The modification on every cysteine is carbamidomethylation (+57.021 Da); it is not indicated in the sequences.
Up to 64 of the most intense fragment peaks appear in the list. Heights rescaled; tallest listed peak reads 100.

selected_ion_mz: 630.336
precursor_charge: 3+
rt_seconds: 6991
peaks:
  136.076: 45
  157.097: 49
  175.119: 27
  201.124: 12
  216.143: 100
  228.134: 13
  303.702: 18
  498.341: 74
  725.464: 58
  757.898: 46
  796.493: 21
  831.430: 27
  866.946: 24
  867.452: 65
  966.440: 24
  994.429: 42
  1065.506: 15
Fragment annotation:
* 175.12 = y1
* 498.34 = y4
* 725.46 = y7
* 796.49 = y8
* 757.90 = y14++
* 831.43 = y15++
* 866.95 = y16++
* 157.10 = b2
* 228.13 = b3
* 994.43 = b9
* 136.08 = imm. Y
Top hit: GVAFYYEAAVAGGIPILR with a sodium ion in place of a proton (+21.982 Da); the site is not settled
Probability: 40%
Neutral mass: 1887.986 Da

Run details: Organism: Streptococcus mutans serotype C. Conditions of this sample: material: cytoplasmic membrane; medium: Terleckyj defined medium; genotype: srtA deletion. Cleaved with trypsin. Source instrument: Q Exactive HF.